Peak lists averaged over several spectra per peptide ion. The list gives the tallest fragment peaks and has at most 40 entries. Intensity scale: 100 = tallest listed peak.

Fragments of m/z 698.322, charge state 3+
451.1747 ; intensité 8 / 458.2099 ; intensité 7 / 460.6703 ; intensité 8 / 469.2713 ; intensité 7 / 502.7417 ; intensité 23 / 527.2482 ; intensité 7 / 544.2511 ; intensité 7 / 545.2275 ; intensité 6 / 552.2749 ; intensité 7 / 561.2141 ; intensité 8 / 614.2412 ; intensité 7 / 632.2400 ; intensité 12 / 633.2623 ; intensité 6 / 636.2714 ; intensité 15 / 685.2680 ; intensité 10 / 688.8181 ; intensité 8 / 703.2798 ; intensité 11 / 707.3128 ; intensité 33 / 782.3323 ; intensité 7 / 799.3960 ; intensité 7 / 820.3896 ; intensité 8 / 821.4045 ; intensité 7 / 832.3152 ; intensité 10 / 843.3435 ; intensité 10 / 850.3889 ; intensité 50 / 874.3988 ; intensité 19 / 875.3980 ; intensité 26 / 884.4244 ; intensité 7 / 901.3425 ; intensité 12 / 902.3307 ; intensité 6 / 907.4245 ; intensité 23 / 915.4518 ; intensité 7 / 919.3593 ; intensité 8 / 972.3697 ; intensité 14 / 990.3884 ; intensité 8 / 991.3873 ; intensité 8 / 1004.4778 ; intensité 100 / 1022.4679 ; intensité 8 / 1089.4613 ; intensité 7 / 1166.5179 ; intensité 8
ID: TEDSQAAESAVPSLASSEGEK
ID confidence: very strong
Mods: none
Chemical formula: C84H137N23O39
Intensity explained: 65%
Backbone bonds with an ion: 12 of 20
Residues whose order the peaks leave open: T1-D3, S4-Q5, S16-K21
Annotation: 502.7417 y10^2, 552.2749 y11^2, 561.2141 b5, 614.2412 b6-18, 632.2400 b6, 636.2714 y6, 685.2680 b7-18, 703.2798 b7, 707.3128 y7, 820.3896 y8, 821.4045 y8 13C, 832.3152 b8, 874.3988 y18^2, 901.3425 b9-18, 902.3307 b9-17, 907.4245 y9, 919.3593 b9, 972.3697 b10-18, 990.3884 b10, 991.3873 b10 13C, 1004.4778 y10, 1089.4613 b11

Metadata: Sampled organism(s): Zea mays. Note that fragmentation was by CID.